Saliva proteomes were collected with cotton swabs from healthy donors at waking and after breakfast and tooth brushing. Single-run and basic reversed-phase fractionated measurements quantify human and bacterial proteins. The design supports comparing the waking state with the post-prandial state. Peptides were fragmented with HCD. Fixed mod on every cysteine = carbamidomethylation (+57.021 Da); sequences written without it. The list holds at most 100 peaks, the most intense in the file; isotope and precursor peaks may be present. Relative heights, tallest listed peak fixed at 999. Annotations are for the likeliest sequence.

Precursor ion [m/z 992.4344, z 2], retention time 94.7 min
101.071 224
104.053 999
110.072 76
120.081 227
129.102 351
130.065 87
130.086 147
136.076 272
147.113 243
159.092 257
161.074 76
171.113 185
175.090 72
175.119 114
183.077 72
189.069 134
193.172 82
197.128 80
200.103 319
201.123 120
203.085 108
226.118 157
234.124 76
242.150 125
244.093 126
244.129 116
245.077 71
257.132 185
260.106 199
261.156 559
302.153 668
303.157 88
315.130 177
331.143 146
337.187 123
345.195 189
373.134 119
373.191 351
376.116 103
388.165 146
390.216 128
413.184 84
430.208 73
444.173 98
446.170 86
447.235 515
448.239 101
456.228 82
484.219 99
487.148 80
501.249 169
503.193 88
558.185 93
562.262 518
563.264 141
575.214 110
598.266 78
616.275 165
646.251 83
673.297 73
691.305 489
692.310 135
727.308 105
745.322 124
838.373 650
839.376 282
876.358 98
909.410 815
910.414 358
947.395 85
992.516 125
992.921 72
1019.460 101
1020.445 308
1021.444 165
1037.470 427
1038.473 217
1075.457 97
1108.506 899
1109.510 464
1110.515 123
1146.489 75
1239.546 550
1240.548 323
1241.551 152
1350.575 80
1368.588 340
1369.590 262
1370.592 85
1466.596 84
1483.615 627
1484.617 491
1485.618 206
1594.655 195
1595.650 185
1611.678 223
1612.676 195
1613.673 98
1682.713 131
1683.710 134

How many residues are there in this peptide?
17 residues in total.

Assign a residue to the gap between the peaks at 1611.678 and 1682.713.
With a residue mass of 71.037, alanine (A) matches the gap of 71.035.

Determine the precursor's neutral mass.
By the relation M = (m/z − 1.00728) × 2, M is 1982.854 Da.

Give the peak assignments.
101.071 (immonium Q), 104.053 (immonium M), 120.081 (immonium F), 129.102 (y1-H2O), 130.086 (y1-NH3), 147.113 (y1), 159.092 (immonium W), 161.074 (int. GM-CO), 171.113 (b2), 175.090 (int. MA-CO), 189.069 (int. GM), 200.103 (int. AQ), 203.085 (int. MA), 244.093 (int. QD), 244.129 (y2-NH3), 245.077 (int. DE), 260.106 (int. GMA), 261.156 (y2), 302.153 (b3), 303.157 (b3 isotope), 315.130 (int. AQD), 331.143 (int. MAQ), 345.195 (a4), 373.134 (int. QDE), 373.191 (b4), 376.116 (int. DEM), 388.165 (int. GMAQ), 430.208 (y3-NH3), 444.173 (int. AQDE), 446.170 (int. MAQD), 447.235 (y3), 448.239 (y3 isotope), 484.219 (b5-NH3), 501.249 (b5), 562.262 (y4), 563.264 (y4 isotope), 598.266 (b6-H2O), 616.275 (b6), 673.297 (y5-H2O), 691.305 (y5), 692.310 (y5 isotope), 727.308 (b7-H2O), 745.322 (b7), 838.373 (y6), 839.376 (y6 isotope), 876.358 (b8), 909.410 (y7), 910.414 (y7 isotope), 947.395 (b9), 1019.460 (y8-H2O), 1020.445 (y8-NH3), 1021.444 (y8-NH3 isotope), 1037.470 (y8), 1038.473 (y8 isotope), 1075.457 (b10), 1108.506 (y9), 1109.510 (y9 isotope), 1110.515 (y9 2nd isotope), 1146.489 (b11), 1239.546 (y10), 1240.548 (y10 isotope), 1241.551 (y10 2nd isotope), 1350.575 (y11-H2O), 1368.588 (y11), 1369.590 (y11 isotope), 1370.592 (y11 2nd isotope), 1466.596 (y12-NH3), 1483.615 (y12), 1484.617 (y12 isotope), 1485.618 (y12 2nd isotope), 1594.655 (y13-NH3), 1595.650 (y13-NH3 isotope), 1611.678 (y13), 1612.676 (y13 isotope), 1613.673 (y13 2nd isotope), 1682.713 (y14), 1683.710 (y14 isotope)

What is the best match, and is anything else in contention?
LGMAQDEMAQAFEDWNK
Estimated confidence: 99%
Next best: n/a

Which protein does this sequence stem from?
6-phosphogluconate dehydrogenase, decarboxylating (PGD, P52209), residues 209 to 225.